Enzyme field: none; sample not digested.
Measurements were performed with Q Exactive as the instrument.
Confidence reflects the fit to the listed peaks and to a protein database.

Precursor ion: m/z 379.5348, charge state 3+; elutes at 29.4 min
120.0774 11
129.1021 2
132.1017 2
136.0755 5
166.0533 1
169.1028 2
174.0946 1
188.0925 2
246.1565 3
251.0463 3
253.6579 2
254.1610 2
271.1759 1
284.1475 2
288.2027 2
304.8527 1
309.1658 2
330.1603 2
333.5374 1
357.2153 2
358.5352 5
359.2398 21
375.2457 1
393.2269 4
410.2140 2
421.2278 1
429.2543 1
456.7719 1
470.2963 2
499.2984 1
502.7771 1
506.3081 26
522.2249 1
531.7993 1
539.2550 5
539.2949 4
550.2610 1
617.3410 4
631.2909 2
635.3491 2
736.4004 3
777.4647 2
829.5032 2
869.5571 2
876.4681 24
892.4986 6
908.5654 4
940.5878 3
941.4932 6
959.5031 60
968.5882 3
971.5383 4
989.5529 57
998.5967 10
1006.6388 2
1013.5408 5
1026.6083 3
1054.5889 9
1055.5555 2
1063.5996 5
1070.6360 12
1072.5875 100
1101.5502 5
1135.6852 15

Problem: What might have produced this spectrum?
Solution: M(ox)PRTEFARL
ID confidence: very high, 99%

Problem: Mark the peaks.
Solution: 132.1017 (y1); 253.6579 (y4++); 271.1759 (y2-NH3); 288.2027 (y2); 359.2398 (y3); 506.3081 (y4); 617.3410 (y5-H2O); 631.2909 (b5); 635.3491 (y5); 736.4004 (y6); 892.4986 (y7); 941.4932 (b8-CH4SO); 971.5383 (y8-H2O); 989.5529 (y8)

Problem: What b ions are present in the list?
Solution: b5.

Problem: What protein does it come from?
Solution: Divergent protein kinase domain 2A (DIPK2A, Q8NDZ4), residues 141 to 149.